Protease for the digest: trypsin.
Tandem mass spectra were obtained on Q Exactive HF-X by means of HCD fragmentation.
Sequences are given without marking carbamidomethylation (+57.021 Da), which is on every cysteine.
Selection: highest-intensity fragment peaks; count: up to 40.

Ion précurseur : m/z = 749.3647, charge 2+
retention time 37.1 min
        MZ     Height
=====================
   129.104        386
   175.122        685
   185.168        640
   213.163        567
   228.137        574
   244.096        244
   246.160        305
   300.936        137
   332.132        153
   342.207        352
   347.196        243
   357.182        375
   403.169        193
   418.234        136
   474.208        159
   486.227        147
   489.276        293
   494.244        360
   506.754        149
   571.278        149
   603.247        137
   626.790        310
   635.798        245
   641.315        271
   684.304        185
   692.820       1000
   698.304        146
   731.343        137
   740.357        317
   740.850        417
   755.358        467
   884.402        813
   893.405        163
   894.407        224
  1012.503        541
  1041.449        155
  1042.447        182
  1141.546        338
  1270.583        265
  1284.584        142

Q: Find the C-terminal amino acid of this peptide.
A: R (arginine).

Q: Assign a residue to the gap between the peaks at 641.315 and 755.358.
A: The observed gap, 114.043, agrees with the residue mass of asparagine (N), 114.043.

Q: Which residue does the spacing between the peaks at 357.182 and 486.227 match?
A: The spacing comes out at 129.045. That corresponds to glutamate (E), residue mass 129.043.

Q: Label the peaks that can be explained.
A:
y1	175.122
b2	228.137
internal NE	244.096
b3	357.182
b4	486.227
y4	494.244
y8^2	506.754
y9^2	571.278
y10-H2O^2	626.790
y10^2	635.798
y5	641.315
y11-NH3^2	684.304
y11^2	692.820
precursor-H2O^2	740.357
precursor-NH3^2	740.850
y6	755.358
y7	884.402
y8	1012.503
y9	1141.546
y10	1270.583

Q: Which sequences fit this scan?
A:
- INEEKENFGFDR - 0.99

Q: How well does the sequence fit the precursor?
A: That is an error of +16.9 ppm, since the calculated m/z is 749.3521.